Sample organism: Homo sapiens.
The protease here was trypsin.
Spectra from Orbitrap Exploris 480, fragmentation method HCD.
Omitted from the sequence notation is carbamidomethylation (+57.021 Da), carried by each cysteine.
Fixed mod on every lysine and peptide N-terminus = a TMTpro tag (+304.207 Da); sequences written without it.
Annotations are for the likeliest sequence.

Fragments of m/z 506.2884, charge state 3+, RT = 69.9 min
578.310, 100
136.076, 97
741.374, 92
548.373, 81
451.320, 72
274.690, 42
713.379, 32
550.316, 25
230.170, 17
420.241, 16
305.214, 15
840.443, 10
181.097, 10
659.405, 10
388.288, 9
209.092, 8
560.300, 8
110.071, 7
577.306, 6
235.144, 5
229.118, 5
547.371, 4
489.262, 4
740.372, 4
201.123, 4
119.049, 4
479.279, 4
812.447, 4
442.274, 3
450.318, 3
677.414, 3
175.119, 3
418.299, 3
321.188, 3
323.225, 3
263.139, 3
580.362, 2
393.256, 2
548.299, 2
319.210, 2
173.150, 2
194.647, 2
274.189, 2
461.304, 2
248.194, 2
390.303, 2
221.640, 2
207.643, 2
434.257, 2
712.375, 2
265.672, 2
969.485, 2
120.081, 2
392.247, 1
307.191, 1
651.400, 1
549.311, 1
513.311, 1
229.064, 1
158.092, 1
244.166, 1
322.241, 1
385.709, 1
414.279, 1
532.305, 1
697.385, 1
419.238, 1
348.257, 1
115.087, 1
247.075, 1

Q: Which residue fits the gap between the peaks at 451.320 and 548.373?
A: The separation is 97.053, consistent with proline (P) at residue mass 97.053.

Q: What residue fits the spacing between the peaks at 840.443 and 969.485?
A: A difference of 129.042 is observed; it matches glutamate (E), residue mass 129.043.

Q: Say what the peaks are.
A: 451.320 y1 +K, 548.373 y2 +P, 274.690 y2 2+, 677.414 y3 +E, 549.311 y7 2+, 420.241 b1 +D, 578.310 b3 +SA, 741.374 b4 +Y, 840.443 b5 +V, 969.485 b6 +E, 659.405 y3-H2O, 489.262 b2-H2O, 560.300 b3-H2O, 392.247 a1, 479.279 a2, 550.316 a3, 713.379 a4, 812.447 a5, 201.123 internal-VE-CO, 229.118 internal-VE, 235.144 internal-YV-CO, 263.139 internal-YV, 136.076 Y immonium, 305.214 whole tag

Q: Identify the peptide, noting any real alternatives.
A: DSAYVEPK
P(correct): 0.99

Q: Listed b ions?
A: b1, b3, b4, b5 and b6.